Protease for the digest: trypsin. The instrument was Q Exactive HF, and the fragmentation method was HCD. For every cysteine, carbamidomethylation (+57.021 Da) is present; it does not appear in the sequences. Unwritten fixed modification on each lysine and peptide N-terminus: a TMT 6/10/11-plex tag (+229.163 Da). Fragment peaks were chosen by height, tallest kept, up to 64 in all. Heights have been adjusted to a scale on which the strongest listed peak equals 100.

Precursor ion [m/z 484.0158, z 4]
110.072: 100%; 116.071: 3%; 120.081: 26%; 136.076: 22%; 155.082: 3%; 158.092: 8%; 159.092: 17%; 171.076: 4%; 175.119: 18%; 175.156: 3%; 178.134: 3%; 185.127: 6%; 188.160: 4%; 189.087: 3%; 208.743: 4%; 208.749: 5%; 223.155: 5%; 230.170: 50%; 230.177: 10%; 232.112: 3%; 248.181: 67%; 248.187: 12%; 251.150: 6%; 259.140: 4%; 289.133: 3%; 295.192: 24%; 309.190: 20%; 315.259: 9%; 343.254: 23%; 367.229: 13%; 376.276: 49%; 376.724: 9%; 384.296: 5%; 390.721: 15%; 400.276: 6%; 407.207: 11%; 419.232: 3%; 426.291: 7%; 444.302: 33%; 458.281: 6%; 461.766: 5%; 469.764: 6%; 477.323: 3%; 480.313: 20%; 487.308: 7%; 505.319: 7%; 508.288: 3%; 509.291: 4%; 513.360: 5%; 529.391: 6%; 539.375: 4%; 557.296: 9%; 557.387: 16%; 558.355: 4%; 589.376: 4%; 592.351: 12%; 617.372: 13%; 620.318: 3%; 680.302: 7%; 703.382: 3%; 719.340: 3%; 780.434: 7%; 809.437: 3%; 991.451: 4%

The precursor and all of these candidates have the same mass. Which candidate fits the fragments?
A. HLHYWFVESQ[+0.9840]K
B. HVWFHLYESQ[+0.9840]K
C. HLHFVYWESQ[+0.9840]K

Choose A, HLHYWFVESQ[+0.9840]K. Matched fragment ions of the b and y series: 10 for A, 4 for B and 7 for C.

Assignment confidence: 99%
Fragment assignments: y(1) 376.276, y(2) 505.319, y(3) 592.351, b(1) 367.229, b(2) 480.313, b(3) 617.372, b(3)^2 309.190, b(4) 780.434, b(4)^2 390.721, b(6)^2 557.296, y(2)-H2O 487.308, y(4)-H2O 703.382, a(3) 589.376, internal LH-CO 223.155, internal LH 251.150, imm H 110.072, imm F 120.081, imm Y 136.076, imm W 159.092, intact tag 230.170